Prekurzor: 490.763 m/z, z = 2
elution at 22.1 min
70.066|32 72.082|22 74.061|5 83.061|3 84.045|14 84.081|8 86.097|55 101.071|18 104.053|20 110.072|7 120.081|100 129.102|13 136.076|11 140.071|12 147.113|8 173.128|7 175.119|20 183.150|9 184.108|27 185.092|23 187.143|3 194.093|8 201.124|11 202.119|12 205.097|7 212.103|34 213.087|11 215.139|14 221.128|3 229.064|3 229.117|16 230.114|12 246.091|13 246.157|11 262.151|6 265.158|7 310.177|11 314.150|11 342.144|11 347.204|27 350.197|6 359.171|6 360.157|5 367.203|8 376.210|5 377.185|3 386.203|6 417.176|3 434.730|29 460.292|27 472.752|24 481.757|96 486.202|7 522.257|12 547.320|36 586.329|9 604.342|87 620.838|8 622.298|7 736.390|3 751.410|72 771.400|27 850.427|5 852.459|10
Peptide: QTFGSLTAR, 0.99
Modifications: none; Matched intensity: 64%; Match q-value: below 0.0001; From protein: E3 UFM1-protein ligase 1 homolog (NEZAVI_LOCUS2250, A0A9P0H1A9); Protein positions: 229-237; Taxon: Nezara viridula; Measured neutral mass: 979.511 Da; Order not shown by the fragments: none
Peak labels: 175.119 (y1+ +R); 246.157 (y2+ +A); 347.204 (y3+ +T); 460.292 (y4+ +L); 547.320 (y5+ +S); 604.342 (y6+ +G); 751.410 (y7+ +F); 376.210 (y7++); 852.459 (y8+ +T); 230.114 (b2+ +QT); 377.185 (b3+ +F); 265.158 (y5-H2O++); 586.329 (y6-H2O+); 367.203 (y7-H2O++); 212.103 (b2-H2O+); 213.087 (b2-NH3+); 359.171 (b3-H2O+); 360.157 (b3-NH3+); 417.176 (b4-NH3+); 101.071 (a1+); 202.119 (a2+); 481.757 (precursor-H2O++); 173.128 (internal SL-CO); 187.143 (internal LT-CO); 201.124 (internal SL); 205.097 (internal FG); 215.139 (internal LT); 74.061 (imm. T); 84.045 (imm. Q-NH3); 86.097 (imm. L/I); 120.081 (imm. F)

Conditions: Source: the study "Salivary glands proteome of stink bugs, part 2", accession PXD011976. The biological material was derived from Nezara viridula. The sample: material: salivary glands; sex and stage: mature female; extract: soluble protein extract, trypsin digest. Enzyme used for proteolysis: trypsin. Acquired on Q Exactive Plus.